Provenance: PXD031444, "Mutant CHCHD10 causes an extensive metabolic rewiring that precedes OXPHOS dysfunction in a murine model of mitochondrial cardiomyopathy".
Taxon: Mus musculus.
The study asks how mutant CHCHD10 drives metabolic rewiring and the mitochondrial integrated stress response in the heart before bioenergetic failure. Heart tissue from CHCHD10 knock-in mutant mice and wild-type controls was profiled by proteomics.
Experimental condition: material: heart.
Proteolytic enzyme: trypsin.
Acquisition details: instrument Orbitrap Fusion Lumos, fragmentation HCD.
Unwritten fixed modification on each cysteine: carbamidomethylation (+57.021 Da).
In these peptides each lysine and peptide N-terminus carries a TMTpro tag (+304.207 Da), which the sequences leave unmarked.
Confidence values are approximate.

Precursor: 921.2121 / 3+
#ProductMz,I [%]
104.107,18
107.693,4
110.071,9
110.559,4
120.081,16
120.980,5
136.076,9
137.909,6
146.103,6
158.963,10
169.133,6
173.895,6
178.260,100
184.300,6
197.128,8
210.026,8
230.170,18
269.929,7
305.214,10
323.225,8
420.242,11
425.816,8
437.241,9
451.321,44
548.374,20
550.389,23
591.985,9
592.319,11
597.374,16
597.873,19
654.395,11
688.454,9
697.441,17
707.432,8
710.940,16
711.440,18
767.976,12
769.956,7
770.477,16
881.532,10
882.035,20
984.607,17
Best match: DLKLDNLLLDTEGYVK
Estimated probability: 0.99
Calculated monoisotopic mass: 2760.6095 Da | Intensity explained: 38% | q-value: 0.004 | Organism: Mus musculus | Precursor neutral mass: 2760.614 Da
Fragment annotation:
y1 451.321
y2 550.389
y4 770.477
b1 420.242
b5(2+) 597.374
b6(2+) 654.395
b7(2+) 710.940
b10(2+) 881.532
Y immonium 136.076
whole tag 305.214
b5(2+) isotope 597.873
b7(2+) isotope 711.440
b10(2+) isotope 882.035